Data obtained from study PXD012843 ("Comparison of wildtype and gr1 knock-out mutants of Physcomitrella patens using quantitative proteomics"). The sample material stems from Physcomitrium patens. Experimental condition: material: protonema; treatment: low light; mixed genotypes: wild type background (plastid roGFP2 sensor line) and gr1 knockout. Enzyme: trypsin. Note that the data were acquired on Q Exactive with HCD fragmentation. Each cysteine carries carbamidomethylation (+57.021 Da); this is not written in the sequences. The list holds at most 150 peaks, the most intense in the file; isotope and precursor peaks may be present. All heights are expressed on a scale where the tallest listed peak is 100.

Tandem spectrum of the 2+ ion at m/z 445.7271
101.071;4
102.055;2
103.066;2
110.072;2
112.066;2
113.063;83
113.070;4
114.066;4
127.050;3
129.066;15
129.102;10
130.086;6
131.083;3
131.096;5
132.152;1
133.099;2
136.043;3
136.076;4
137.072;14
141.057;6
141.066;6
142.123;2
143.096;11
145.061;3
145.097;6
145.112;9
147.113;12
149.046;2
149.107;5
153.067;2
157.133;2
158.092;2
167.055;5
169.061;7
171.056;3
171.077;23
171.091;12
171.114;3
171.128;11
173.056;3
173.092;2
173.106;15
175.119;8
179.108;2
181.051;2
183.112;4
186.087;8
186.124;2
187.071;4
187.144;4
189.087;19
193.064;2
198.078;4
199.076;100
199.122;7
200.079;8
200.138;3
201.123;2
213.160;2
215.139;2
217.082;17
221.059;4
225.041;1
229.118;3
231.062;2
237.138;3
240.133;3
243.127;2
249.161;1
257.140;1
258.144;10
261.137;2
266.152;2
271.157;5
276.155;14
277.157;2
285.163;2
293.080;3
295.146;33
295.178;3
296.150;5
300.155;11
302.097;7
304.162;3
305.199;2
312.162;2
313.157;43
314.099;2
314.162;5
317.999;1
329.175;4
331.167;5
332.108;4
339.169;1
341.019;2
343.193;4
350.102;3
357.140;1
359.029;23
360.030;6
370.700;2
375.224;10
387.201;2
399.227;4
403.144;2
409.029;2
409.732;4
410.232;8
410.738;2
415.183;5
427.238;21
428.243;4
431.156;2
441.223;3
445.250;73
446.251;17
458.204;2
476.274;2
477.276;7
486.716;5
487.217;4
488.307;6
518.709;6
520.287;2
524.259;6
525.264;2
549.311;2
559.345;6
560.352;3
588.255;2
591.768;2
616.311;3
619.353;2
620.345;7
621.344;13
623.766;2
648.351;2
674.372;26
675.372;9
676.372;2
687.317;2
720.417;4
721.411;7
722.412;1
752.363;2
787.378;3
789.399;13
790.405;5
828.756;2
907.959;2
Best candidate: TDDALVEK (almost certain)
Modified residues: none
Elemental formula: C37H63N9O16
Precursor mass error: +0.4 ppm
Share of listed intensity explained: 17%
Bond coverage: 7 of 7
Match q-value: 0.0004
Organism: Physcomitrium patens
Peak labels: 102.055 = Imm-E; 129.102 = y1-H2O; 130.086 = y1-NH3; 147.113 = y1; 189.087 = a2; 217.082 = b2; 258.144 = y2-H2O; 276.155 = y2; 277.157 = y2 iso1; 314.099 = b3-H2O; 329.175 = y6-NH3++; 332.108 = b3; 375.224 = y3; 403.144 = b4; 488.307 = y4; 559.345 = y5; 560.352 = y5 iso1; 674.372 = y6; 675.372 = y6 iso1; 676.372 = y6 iso2; 789.399 = y7; 790.405 = y7 iso1